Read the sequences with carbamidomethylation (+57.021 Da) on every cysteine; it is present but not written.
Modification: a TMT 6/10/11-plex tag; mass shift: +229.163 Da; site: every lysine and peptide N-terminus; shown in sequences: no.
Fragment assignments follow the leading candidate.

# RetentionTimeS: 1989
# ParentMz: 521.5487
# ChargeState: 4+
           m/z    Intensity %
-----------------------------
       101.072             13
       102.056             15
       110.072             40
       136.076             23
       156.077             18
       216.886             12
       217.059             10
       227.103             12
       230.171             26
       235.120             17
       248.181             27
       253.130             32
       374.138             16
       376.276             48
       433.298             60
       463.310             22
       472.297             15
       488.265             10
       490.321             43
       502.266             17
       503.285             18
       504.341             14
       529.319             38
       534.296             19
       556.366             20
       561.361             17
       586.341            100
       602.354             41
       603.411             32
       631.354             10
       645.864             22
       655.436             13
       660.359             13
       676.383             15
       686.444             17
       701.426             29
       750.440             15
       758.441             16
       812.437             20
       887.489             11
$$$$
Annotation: 376.28 = y1+ +K, 463.31 = y2+ +S, 502.27 = b7++, 110.07 = immonium H, 136.08 = immonium Y, 230.17 = intact tag
Peptide call: LNTNHGHILLDYSK [low]; else IGCLVTRAAFSSASGK [very low]
The evidence is split between these peptides.
Measured neutral mass: 2082.166 Da

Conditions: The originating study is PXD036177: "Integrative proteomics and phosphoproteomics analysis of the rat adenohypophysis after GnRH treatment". This sample is of Rattus norvegicus origin. Sample conditions: material: adenohypophysis; multiplexed conditions: negative control and GnRH (gonadorelin) treated. The proteins were cleaved with trypsin. Data were collected with HCD fragmentation on Q Exactive HF.